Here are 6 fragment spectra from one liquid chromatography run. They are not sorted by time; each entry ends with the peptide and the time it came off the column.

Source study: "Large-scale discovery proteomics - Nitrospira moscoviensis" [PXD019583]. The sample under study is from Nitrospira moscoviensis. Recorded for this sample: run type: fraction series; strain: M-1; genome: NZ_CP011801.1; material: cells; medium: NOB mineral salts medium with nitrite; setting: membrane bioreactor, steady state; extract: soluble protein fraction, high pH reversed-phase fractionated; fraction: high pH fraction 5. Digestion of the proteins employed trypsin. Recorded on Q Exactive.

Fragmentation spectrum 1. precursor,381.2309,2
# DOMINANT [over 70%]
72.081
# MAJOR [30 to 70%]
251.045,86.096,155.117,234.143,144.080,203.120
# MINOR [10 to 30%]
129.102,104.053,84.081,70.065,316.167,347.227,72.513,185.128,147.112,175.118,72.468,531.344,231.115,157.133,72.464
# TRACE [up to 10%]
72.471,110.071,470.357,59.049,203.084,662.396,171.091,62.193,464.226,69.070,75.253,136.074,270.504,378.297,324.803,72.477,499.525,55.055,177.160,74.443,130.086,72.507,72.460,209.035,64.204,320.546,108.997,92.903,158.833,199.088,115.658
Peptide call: VMAIISK
Assignment confidence: 99%
Fragment assignments: 72.081 (Imm-V); 86.096 (Imm-L/I); 234.143 (y(2)); 203.120 (a(2)); 129.102 (y(1)-18); 104.053 (Imm-M); 84.081 (Imm-K-17); 316.167 (internal-MAI); 347.227 (y(3)); 147.112 (y(1)); 531.344 (y(5)); 231.115 (b(2)); 130.086 (y(1)-17)
tR = 25.4 min

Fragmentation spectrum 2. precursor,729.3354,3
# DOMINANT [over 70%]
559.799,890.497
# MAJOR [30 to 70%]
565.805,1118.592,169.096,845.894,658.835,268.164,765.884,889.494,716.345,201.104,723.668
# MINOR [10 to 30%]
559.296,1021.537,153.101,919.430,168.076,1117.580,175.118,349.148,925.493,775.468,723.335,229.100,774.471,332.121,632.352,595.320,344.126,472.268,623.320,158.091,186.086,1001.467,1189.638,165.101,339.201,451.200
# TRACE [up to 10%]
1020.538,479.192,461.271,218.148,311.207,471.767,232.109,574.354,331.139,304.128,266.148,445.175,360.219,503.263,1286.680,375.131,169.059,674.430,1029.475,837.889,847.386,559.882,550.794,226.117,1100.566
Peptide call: QGYFC[+57.0215]VDADSTPGRPVFNR
Assignment confidence: 99%
Fragment assignments: 565.805 (y(10)^2); 845.894 (y(15)^2); 658.835 (y(12)^2); 765.884 (y(14)^2); 716.345 (y(13)^2); 723.668 (precursor-17^3); 919.430 (y(16)^2); 168.076 (b(2)-18); 175.118 (y(1)); 349.148 (b(3)); 925.493 (y(8)-17); 723.335 (precursor-18^3); 332.121 (b(3)-17); 632.352 (y(5)); 623.320 (y(11)^2); 158.091 (a(2)); 186.086 (b(2)); 479.192 (b(4)-17); 471.767 (y(8)^2); 331.139 (b(3)-18); 375.131 (internal-C[+57.0215]VD); 169.059 (b(2)-17); 1029.475 (y(18)^2)
tR = 63.2 min

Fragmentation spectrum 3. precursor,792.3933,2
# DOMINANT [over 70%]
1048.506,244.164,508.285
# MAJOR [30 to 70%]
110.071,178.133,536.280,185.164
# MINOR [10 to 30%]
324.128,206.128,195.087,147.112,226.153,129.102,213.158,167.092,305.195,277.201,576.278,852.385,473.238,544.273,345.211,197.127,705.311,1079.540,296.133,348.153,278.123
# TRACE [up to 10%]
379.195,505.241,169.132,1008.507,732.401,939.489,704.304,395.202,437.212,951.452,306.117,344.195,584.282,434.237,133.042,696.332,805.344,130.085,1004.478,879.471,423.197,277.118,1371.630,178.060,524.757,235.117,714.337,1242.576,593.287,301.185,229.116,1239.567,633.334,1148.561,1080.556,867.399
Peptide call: LVEGHPVFEAC[+57.0215]TPK
Assignment confidence: 99%
Fragment assignments: 1048.506 (y(9)); 244.164 (y(2)); 508.285 (a(5)); 110.071 (Imm-H); 536.280 (b(5)); 185.164 (a(2)); 324.128 (internal-EGH); 195.087 (internal-GH); 147.112 (y(1)); 226.153 (y(2)-18); 129.102 (y(1)-18); 213.158 (b(2)); 167.092 (internal-GH-28); 576.278 (y(5)); 852.385 (y(7)); 473.238 (internal-PVFE); 544.273 (internal-PVFEA); 345.211 (y(3)); 197.127 (internal-PV); 705.311 (y(6)); 1079.540 (b(10)); 348.153 (internal-FEA); 505.241 (y(4)); 169.132 (internal-PV-28); 1008.507 (b(9)); 732.401 (b(7)); 704.304 (internal-PVFEAC[+57.0215]); 951.452 (y(8)); 306.117 (internal-EGH-18); 344.195 (internal-PVF); 584.282 (y(10)-18^2); 133.042 (Imm-C(cam)); 130.085 (y(1)-17); 879.471 (b(8)); 423.197 (internal-VEGH); 277.118 (internal-FE); 1371.630 (y(12)); 524.757 (y(9)^2); 235.117 (internal-HP); 1242.576 (y(11)); 593.287 (y(10)^2); 229.116 (internal-VE); 1239.567 (b(11)); 633.334 (b(6))
tR = 38.5 min

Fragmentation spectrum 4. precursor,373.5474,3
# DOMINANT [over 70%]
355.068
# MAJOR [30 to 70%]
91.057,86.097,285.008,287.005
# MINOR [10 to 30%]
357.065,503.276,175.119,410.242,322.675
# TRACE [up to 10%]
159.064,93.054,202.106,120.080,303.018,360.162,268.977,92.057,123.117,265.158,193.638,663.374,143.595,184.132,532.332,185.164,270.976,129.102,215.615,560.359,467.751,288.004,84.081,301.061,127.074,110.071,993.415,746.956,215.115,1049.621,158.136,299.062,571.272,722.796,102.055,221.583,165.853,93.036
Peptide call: IADRVEFLR
Assignment confidence: 99%
Fragment assignments: 86.097 (Imm-L/I); 503.276 (y(8)^2); 175.119 (y(1)); 410.242 (y(6)^2); 120.080 (Imm-F); 663.374 (y(5)); 467.751 (y(7)^2); 102.055 (Imm-E)
tR = 40.1 min

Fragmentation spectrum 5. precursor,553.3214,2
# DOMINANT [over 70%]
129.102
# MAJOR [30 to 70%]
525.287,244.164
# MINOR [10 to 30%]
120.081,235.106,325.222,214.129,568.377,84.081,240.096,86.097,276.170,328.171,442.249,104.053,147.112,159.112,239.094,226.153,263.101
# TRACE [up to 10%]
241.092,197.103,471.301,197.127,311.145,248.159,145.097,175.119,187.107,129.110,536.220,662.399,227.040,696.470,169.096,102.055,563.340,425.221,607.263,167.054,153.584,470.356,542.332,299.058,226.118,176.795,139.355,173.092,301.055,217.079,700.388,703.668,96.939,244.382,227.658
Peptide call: DFFKPVKPK
Assignment confidence: 99%
Fragment assignments: 129.102 (y(1)-18); 244.164 (y(2)); 120.081 (Imm-F); 235.106 (a(2)); 325.222 (internal-KPV); 568.377 (y(5)); 84.081 (Imm-K-17); 147.112 (y(1)); 226.153 (y(2)-18); 263.101 (b(2)); 696.470 (y(6))
tR = 25.9 min

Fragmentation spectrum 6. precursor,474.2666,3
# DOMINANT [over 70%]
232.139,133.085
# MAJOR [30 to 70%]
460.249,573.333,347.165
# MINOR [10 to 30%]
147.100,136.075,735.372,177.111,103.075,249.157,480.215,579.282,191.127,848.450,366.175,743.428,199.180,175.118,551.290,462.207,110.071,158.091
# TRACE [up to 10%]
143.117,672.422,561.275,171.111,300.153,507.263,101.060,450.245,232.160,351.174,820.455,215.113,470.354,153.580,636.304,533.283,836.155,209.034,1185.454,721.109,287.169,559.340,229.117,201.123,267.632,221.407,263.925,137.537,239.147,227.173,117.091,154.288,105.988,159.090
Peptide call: EVHGGVVGLLLDGR
Assignment confidence: 99%
Fragment assignments: 232.139 (y(2)); 460.249 (y(4)); 573.333 (y(5)); 347.165 (y(3)); 735.372 (b(8)); 480.215 (b(5)); 579.282 (b(6)); 848.450 (b(9)); 366.175 (b(3)); 743.428 (y(7)); 199.180 (internal-LL-28); 175.118 (y(1)); 551.290 (a(6)); 462.207 (b(5)-18); 110.071 (Imm-H); 158.091 (y(1)-17); 143.117 (internal-GL-28); 561.275 (b(6)-18); 171.111 (internal-GL); 351.174 (internal-VHGG); 215.113 (y(2)-17); 287.169 (y(5)^2); 229.117 (b(2)); 201.123 (a(2)); 227.173 (internal-LL)
tR = 68.8 min